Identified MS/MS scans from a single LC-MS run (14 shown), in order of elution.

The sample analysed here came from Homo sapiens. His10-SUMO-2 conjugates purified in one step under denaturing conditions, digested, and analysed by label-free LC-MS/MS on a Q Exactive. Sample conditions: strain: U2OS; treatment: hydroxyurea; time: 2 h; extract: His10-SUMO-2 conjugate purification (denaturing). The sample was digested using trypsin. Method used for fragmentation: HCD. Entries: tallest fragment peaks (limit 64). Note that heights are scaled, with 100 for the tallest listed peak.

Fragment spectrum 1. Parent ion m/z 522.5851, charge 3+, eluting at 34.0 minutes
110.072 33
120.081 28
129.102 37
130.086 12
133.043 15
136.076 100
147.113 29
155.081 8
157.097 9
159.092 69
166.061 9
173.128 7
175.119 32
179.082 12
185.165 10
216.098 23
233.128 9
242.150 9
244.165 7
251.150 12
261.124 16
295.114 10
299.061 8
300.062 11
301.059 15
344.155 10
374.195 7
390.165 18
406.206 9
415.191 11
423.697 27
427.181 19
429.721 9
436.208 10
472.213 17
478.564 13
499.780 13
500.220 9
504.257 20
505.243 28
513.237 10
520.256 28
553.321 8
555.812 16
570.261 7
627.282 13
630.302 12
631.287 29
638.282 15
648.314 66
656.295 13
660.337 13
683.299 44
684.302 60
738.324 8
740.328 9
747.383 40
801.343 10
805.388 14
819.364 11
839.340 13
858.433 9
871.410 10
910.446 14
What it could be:
* SQQAGPSYVQNC[Carbamidomethyl]VK	secure
Cleavages seen: 9 of 13 | Taxon: Homo sapiens
Fragment assignments:
y1 147.113
y4 520.256
y5 648.314
y6 747.383
y6^2 374.195
y7 910.446
b2 216.098
b3 344.155
b4 415.191
b5 472.213
b7 656.295
b8 819.364
y1-18 129.102
y1-17 130.086
y5-17 631.287
b7-18 638.282
int YVQN 505.243
Imm-C(cam) 133.043
Imm-Y 136.076

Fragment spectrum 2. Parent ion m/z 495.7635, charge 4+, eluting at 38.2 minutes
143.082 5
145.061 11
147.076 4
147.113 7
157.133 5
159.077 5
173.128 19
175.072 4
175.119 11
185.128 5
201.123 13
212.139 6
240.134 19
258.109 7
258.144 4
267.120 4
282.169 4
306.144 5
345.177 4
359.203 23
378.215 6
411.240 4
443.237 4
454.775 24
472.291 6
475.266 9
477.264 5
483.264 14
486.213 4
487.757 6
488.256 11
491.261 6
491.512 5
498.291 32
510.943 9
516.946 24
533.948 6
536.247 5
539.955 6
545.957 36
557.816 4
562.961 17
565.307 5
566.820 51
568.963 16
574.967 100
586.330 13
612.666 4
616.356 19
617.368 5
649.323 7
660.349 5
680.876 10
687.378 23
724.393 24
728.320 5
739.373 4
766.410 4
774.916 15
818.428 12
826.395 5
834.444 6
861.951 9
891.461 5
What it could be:
* GSISSTSEVHSPPNVGLRR	secure
Cleavages seen: 11 of 18 | Taxon: Homo sapiens
Fragment assignments:
y1 175.119
y8^2 454.775
y9^2 498.291
y10^2 566.820
y10^3 378.215
y11^2 616.356
y11^3 411.240
y12^2 680.876
y13^2 724.393
y13^3 483.264
y14^2 774.916
y14^3 516.946
y15^2 818.428
y15^3 545.957
y16^2 861.951
y16^3 574.967
y17^3 612.666
b2 145.061
b3 258.144
b4 345.177
y10-18^2 557.816
y14-17^2 766.410
b3-18 240.134
precursor-18^4 491.261
int SS-28 147.076
int SI-28 173.128
int SS 175.072
int SI 201.123
precursor-18^4 isotope 491.512

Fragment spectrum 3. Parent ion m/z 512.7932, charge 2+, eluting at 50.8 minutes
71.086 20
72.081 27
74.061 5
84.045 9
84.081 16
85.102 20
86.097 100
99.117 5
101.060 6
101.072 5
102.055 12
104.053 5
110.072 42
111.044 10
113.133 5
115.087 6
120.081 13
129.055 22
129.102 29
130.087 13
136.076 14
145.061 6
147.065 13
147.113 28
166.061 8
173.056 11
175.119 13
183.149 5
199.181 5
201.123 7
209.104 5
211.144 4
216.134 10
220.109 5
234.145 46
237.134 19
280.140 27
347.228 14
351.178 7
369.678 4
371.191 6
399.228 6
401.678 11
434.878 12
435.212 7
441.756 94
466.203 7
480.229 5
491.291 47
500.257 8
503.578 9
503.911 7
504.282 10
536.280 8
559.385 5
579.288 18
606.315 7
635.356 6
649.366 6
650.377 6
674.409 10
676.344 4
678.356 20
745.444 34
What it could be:
* [Carbamyl]-VHADLVISK	secure
Cleavages seen: 8 of 8 | Taxon: Homo sapiens
Fragment assignments:
y1 147.113
y2 234.145
y3 347.228
y5 559.385
y6 674.409
y7 745.444
y8^2 441.756
b2 280.140
b3 351.178
b4 466.203
b5 579.288
b6 678.356
y1-18 129.102
y1-17 130.087
y2-18 216.134
a1 115.087
precursor-17^2 504.282
int IS 201.123
int HA 209.104
Imm-V 72.081
Imm-K-17 84.081
Imm-L/I 86.097
Imm-H 110.072

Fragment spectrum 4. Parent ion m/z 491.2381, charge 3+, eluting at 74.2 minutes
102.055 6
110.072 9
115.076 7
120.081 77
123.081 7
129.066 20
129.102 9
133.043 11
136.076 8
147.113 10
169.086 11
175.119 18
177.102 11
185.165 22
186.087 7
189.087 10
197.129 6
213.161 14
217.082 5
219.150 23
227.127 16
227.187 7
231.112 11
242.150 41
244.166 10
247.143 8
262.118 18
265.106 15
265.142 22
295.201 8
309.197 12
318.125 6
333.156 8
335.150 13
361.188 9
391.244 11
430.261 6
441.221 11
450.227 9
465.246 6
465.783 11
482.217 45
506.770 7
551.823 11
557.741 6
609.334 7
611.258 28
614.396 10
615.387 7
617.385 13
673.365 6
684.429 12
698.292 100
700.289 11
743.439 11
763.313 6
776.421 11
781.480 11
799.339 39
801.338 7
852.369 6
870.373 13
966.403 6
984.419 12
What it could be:
* GAIVFNATSEFC[Carbamidomethyl]R	secure
Cleavages seen: 10 of 12 | Taxon: Homo sapiens
Fragment assignments:
y1 175.119
y2 335.150
y3 482.217
y4 611.258
y5 698.292
y6 799.339
y7 870.373
y8 984.419
b2 129.066
b3 242.150
b7 673.365
y2-17 318.125
y7-18 852.369
y8-18 966.403
int IV-28 185.165
int NA 186.087
int TS 189.087
int IV 213.161
int SE 217.082
int VF-28 219.150
int VF 247.143
int FN 262.118
int FNA 333.156
int VFN 361.188
Imm-E 102.055
Imm-F 120.081
Imm-C(cam) 133.043

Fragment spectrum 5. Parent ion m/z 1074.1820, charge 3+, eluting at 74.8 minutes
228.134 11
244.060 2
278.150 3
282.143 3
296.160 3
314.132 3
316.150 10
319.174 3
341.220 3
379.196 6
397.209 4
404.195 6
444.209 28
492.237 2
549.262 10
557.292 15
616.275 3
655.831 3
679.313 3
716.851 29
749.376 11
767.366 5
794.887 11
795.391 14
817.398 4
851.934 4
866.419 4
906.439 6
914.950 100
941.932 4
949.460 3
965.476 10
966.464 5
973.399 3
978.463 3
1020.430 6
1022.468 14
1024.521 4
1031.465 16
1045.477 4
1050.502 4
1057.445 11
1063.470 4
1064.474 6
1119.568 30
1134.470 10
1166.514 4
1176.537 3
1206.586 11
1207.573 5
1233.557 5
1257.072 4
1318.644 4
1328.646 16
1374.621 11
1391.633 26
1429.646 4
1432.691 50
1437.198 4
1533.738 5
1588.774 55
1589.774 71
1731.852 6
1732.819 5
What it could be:
* AEFPSSGSNSVLNTPPTTPESPSSVTVTEGSR as its M+1 isotope	probable
Cleavages seen: 12 of 31 | Taxon: Homo sapiens
Fragment assignments:
y3 319.174
y5 549.262
y7 749.376
y11 1119.568
y12 1206.586
y14 1432.691
y14^2 716.851
y15 1533.738
y15^2 767.366
y17 1731.852
y17^2 866.419
y18^2 914.950
y19^2 965.476
b11 1063.470
b12 1176.537
b14 1391.633
y6-17^2 316.150
y18-17^2 906.439
b11-18 1045.477
b14-17 1374.621
int LN 228.134
int TPP-18 278.150
int TPP 296.160
int PES 314.132
int TPPT 397.209
b11 isotope 1064.474

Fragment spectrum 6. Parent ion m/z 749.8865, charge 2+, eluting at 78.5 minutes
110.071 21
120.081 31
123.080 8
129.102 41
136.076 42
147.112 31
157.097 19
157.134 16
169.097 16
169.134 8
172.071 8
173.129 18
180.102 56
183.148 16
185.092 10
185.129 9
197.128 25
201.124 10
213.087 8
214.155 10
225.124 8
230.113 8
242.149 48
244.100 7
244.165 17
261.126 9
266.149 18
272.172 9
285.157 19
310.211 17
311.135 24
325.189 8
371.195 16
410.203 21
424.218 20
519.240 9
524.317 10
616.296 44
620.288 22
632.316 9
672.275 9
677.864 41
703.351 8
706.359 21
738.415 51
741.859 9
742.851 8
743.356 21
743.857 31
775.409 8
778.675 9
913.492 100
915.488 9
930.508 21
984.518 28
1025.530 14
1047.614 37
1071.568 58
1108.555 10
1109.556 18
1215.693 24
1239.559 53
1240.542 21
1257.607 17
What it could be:
* [Carbamyl]-TPSVSAPLALSC[Carbamidomethyl]PR	secure
Cleavages seen: 8 of 13 | Taxon: Homo sapiens
Fragment assignments:
y2 272.172
y4 519.240
y5 632.316
y6 703.351
y8 913.492
y9 984.518
y10 1071.568
y13^2 677.864
b3-18 311.135
b4-18 410.203
int PSVS 371.195

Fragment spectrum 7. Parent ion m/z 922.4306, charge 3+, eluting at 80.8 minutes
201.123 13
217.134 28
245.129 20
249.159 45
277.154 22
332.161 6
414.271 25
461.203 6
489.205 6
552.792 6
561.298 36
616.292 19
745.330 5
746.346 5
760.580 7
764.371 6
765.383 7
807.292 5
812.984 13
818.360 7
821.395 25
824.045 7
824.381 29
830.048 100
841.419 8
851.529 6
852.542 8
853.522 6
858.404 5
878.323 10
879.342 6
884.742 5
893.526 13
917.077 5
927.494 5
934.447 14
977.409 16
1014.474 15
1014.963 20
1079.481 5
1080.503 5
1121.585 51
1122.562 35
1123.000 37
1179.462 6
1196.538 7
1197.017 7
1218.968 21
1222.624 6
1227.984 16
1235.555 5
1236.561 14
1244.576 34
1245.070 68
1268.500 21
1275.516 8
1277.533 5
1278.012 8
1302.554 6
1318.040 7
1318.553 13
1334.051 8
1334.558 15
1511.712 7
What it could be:
* LYPFSEC[Carbamidomethyl]GEAVSDSTPFLTNHGAHK as its M+1 isotope	probable
Cleavages seen: 8 of 24 | Taxon: Homo sapiens
Fragment assignments:
y7 764.371
y10 1121.585
y10^2 561.298
y11 1222.624
y14 1511.712
y16^2 841.419
y18^2 934.447
y19^2 1014.474
y23^2 1244.576
y23^3 830.048
b2 277.154
y10-17^2 552.792
b11-18 1235.555
b22-18^2 1196.538
b22-17^2 1197.017
a2 249.159
int PFS 332.161
int PFSE 461.203
b11-18 isotope 1236.561
y23^2 isotope 1245.070

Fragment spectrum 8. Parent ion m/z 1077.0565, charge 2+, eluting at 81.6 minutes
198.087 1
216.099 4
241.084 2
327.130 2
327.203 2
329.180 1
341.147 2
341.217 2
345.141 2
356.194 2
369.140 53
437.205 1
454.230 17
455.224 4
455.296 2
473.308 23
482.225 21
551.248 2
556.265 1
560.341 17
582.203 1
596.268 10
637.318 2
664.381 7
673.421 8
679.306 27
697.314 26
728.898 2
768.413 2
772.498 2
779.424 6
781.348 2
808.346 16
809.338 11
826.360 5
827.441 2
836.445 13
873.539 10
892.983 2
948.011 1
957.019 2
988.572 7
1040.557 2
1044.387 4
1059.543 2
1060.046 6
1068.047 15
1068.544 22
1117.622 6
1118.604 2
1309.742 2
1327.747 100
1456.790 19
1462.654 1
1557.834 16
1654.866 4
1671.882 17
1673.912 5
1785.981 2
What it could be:
* [Gln->pyro-Glu]-QEQINTEPLEDTVLSPTKK	secure
Cleavages seen: 13 of 18 | Taxon: Homo sapiens
Fragment assignments:
y4 473.308
y5 560.341
y6 673.421
y7 772.498
y8 873.539
y9 988.572
y10 1117.622
y12 1327.747
y12^2 664.381
y13 1456.790
y13^2 728.898
y14 1557.834
y14^2 779.424
y15 1671.882
y15^2 836.445
y16^2 892.983
y17^2 957.019
b2 241.084
b3 369.140
b4 482.225
b5 596.268
b6 697.314
b7 826.360
y4-18 455.296
y12-18 1309.742
y15-17 1654.866
y15-18^2 827.441
y17-18^2 948.011
b6-18 679.306
b7-18 808.346
b7-17 809.338
b13-18 1462.654
a3 341.147
a4 454.230
precursor-18^2 1068.047
precursor-17^2 1068.544
int NT-18 198.087
int NT 216.099
int NTE-18 327.130
int PTK 327.203
int INT 329.180
int NTE 345.141
int QIN 356.194
int PLEDT 556.265

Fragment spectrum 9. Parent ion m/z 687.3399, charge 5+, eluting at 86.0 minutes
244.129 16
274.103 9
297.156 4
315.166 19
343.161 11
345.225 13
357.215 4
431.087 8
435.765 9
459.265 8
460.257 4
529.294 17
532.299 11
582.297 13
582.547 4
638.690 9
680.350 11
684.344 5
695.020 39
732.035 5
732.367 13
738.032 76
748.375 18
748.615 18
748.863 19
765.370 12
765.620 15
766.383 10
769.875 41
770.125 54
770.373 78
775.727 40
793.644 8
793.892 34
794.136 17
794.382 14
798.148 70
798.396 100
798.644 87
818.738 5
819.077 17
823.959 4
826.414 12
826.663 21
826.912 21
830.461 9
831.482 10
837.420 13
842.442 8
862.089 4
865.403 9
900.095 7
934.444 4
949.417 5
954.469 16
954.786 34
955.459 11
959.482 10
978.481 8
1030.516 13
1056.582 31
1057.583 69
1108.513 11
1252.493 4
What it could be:
* [Carbamyl]-SILSKYDEELEGERPHSFRLEQGGTADGLR	probable
Cleavages seen: 11 of 29 | Taxon: Homo sapiens
Fragment assignments:
y3 345.225
y4 460.257
y19^3 695.020
y20^3 738.032
y21^3 775.727
y22^3 818.738
y24^3 900.095
y25^3 954.469
b2 244.129
b3 357.215
b9 1108.513
b24^3 934.444
b16-17^2 955.459

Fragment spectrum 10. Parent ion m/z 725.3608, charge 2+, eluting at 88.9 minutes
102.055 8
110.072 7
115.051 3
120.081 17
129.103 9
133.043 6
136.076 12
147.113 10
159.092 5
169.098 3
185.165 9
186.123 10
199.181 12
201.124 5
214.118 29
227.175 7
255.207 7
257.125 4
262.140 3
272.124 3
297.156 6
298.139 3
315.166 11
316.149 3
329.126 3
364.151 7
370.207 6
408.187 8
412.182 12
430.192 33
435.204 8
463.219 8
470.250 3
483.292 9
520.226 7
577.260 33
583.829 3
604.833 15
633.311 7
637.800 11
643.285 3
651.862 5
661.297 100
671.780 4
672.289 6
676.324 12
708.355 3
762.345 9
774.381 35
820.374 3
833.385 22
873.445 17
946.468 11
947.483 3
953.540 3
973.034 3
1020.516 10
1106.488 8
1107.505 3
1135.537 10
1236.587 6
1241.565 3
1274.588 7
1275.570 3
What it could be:
* [Carbamyl]-AVTDFVIPEC[Carbamidomethyl]QK	probable
Cleavages seen: 9 of 11 | Taxon: Homo sapiens
Fragment assignments:
y1 147.113
y3 435.204
y5 661.297
y6 774.381
y7 873.445
y8 1020.516
y9 1135.537
y10 1236.587
b1 115.051
b2 214.118
b3 315.166
b4 430.192
b5 577.260
b6 676.324
y1-18 129.103
y5-18 643.285
b3-18 297.156
b4-18 412.182
a2 186.123
int VT 201.124
int VTD-18 298.139
int VTD 316.149
int TDF 364.151
int VTDF 463.219
Imm-E 102.055
Imm-F 120.081
Imm-C(cam) 133.043

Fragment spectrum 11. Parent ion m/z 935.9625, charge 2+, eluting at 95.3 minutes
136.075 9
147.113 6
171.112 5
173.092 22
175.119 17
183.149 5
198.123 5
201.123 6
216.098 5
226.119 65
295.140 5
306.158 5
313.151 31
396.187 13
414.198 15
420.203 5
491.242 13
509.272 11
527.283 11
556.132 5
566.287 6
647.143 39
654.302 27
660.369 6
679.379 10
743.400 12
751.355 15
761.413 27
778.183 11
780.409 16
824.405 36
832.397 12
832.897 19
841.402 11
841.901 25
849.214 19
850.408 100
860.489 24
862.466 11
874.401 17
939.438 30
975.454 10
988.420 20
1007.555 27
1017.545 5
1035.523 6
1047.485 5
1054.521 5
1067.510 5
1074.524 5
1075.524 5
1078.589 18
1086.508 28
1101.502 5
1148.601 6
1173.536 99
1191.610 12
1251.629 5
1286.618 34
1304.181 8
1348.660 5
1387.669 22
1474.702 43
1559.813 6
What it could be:
* GLPQSTISFDGIYANMR as its M+1 isotope	probable
Cleavages seen: 13 of 16 | Taxon: Homo sapiens
Fragment assignments:
y1 175.119
y2 306.158
y3 420.203
y4 491.242
y5 654.302
y7 824.405
y8 939.438
y9 1086.508
y10 1173.536
y11 1286.618
y12 1387.669
y13 1474.702
y15^2 850.408
b2 171.112
y15-18^2 841.402
y15-17^2 841.901
b6-18 566.287
b7-18 679.379
int PQ-28 198.123
int IS 201.123
int QS 216.098
int PQ 226.119
int PQS-18 295.140
int PQS 313.151
int PQST 414.198
int PQSTI 527.283
Imm-Y 136.075

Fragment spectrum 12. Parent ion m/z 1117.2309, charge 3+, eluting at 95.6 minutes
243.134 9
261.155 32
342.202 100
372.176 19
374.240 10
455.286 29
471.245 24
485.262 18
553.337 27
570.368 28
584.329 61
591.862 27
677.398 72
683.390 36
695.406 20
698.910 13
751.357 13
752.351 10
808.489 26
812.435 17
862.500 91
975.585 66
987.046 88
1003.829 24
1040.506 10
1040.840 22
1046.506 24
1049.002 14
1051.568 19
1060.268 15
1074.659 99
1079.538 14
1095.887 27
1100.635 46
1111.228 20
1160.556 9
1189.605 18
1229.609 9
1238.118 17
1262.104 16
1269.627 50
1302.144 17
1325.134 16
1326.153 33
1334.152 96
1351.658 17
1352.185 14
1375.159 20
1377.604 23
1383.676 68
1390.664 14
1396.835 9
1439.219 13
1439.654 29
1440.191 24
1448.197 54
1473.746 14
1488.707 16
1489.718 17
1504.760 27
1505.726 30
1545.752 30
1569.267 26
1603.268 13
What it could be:
* LVELEVEC[Carbamidomethyl]M[Oxidation]EEPNHLDVDLETRIPVINK	secure
Cleavages seen: 15 of 27 | Taxon: Homo sapiens
Fragment assignments:
y2 261.155
y3 374.240
y5 570.368
y10^2 591.862
y12 1396.835
y12^2 698.910
y17^2 987.046
y18^2 1051.568
y20^2 1189.605
y21^2 1269.627
y22^2 1334.152
y23^2 1383.676
y24^2 1448.197
y25^2 1504.760
y26^2 1569.267
y26^3 1046.506
y27^3 1079.538
b3 342.202
b4 455.286
b5 584.329
b6 683.390
b7 812.435
b11 1377.604
b23^2 1390.664
b25^2 1488.707
y5-17 553.337
y22-64^2 1302.144
y23-17^2 1375.159
b22-18^2 1325.134
precursor-64^3 1095.887
precursor-18^3 1111.228
int EL 243.134
int ELE 372.176
int VELE 471.245

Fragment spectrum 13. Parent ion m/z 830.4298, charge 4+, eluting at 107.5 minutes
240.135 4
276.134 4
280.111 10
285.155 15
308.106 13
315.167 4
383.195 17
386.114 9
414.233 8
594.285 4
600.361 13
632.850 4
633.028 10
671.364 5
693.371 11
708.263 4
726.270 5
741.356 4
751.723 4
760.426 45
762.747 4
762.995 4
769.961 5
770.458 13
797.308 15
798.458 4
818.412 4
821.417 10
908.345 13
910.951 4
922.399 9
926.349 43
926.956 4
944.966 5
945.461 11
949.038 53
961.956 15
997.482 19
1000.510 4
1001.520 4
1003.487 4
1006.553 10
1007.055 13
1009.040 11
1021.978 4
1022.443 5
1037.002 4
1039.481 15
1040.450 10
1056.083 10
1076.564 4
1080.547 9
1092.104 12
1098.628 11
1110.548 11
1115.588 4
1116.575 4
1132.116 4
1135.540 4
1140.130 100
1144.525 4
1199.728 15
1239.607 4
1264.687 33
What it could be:
* C[Carbamidomethyl]YSDSLAEIPAVDPNFPNKPPLTFDIIRK as its M+1 isotope	probable
Cleavages seen: 9 of 28 | Taxon: Homo sapiens
Fragment assignments:
y10 1199.728
y10^2 600.361
y13^2 769.961
y16^2 949.038
y16^3 633.028
y17^2 1006.553
y17^3 671.364
y18^2 1056.083
y20^2 1140.130
y20^3 760.426
b6 726.270
b7 797.308
b8 926.349
b6-18 708.263
b8-18 908.345
int PAVD 383.195
int PAVDPN 594.285
y13^2 isotope 770.458
y17^2 isotope 1007.055

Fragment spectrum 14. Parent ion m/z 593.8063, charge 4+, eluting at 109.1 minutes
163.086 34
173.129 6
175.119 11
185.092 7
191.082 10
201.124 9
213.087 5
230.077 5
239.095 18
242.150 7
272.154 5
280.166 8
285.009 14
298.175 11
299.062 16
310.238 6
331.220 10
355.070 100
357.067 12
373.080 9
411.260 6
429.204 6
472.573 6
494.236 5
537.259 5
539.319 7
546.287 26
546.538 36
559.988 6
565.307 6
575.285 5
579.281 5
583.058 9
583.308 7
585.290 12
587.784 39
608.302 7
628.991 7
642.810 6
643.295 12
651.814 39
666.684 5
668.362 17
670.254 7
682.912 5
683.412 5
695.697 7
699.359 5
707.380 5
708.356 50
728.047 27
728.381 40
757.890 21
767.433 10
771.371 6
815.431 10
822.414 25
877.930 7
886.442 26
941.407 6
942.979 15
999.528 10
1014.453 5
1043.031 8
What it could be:
* [Carbamyl]-FPSLLQEVLQGYHHHPDRR	secure
Cleavages seen: 13 of 18 | Taxon: Homo sapiens
Fragment assignments:
y1 175.119
y2 331.220
y4^2 272.154
y9^2 587.784
y10^2 651.814
y11^2 708.356
y11^3 472.573
y12^2 757.890
y13^2 822.414
y14^2 886.442
y15^2 942.979
y15^3 628.991
y16^2 999.528
y16^3 666.684
y17^3 695.697
y18^3 728.047
y18^4 546.287
b1 191.082
y10-18^2 642.810
y10-17^2 643.295
y14-17^2 877.930
a1 163.086
int SL-28 173.129
int PS 185.092
int SL 201.124
int PD 213.087
int LQ 242.150
int PSL-18 280.166
int PSL 298.175
int PSLL 411.260
int PSLLQ 539.319
int PSLLQE 668.362
y18^4 isotope 546.538
y18^3 isotope 728.381